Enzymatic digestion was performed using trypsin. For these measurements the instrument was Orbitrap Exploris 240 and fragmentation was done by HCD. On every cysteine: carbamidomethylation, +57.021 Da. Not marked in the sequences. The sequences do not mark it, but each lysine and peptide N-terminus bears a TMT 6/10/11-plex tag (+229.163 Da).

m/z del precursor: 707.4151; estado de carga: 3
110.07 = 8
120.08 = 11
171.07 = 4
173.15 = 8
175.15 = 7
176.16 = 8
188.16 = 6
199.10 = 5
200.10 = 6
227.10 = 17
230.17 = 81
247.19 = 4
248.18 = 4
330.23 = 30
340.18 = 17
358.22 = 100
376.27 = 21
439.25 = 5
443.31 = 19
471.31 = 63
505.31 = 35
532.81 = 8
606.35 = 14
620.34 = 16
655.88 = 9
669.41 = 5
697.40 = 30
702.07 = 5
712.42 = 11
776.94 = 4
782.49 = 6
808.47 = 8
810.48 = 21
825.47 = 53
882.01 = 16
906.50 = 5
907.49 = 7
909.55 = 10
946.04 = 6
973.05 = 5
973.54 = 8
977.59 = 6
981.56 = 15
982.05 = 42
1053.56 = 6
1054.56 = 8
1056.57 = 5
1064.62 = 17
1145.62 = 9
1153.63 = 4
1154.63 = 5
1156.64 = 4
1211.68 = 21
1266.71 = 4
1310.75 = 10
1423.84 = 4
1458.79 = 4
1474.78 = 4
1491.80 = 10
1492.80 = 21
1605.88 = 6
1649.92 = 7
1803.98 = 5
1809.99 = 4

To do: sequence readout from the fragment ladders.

The precursor m/z of 707.4151 at charge 3+ translates to a neutral mass of 2119.223 Da.

y series, read from the C-terminus, starting from water plus a proton (19.018):
y1 376.27: +357.25 = K(+229.16)
y2 505.31: +129.04 = E
y3 620.34: +115.03 = D
y4 977.59: +357.25 = K(+229.16)
y5 1064.62: +87.03 = S
y6 1211.68: +147.06 = F
y7 1310.75: +99.07 = V
y8 1423.84: +113.09 = L/I
y10 1649.92: +226.08 = a gap that fits E + P (order open)
Delta mass, final y ion to intact peptide (MH+): 470.31 = a gap that fits L/I + Q, after taking off the terminal +229.16 (order open)

The b series is read from the N-terminus and starts from a proton (1.007):
b1 358.22: +357.21 = Q with the terminal +229.16
b2 471.31: +113.09 = L/I
b4 697.40: +226.09 = a gap that fits E + P (order open)
b5 810.48: +113.08 = L/I
b6 909.55: +99.07 = V

Result: QL<226.09>LVFSKDEK, incomplete where a mass is shown. L stands for leucine or isoleucine, which have the same mass.

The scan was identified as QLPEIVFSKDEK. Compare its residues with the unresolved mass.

- PE: calculated 226.095, observed 226.09
The peptide's calculated mass is 2119.250 Da.

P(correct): 0.99
Peak labels: 358.22: b1; 230.17: tag ion; 471.31: b2; 825.47: y10²⁺; 505.31: y2; 697.40: b4; 330.23: a1; 376.27: y1; 1211.68: y6; 810.48: b5; 443.31: a2; 227.10: PE internal; 340.18: LPE internal; 1064.62: y5; 882.01: y11²⁺; 620.34: y3; 606.35: y6²⁺; 120.08: imm. F; 712.42: y8²⁺; 909.55: b6; 1310.75: y7; 655.88: y7²⁺; 808.47: b10²⁺; 532.81: y5²⁺; 1649.92: y10; 977.59: y4; 782.49: a5; 669.41: a4; 199.10: PE-CO internal; 439.25: PEIV internal; 776.94: y9²⁺; 1423.84: y8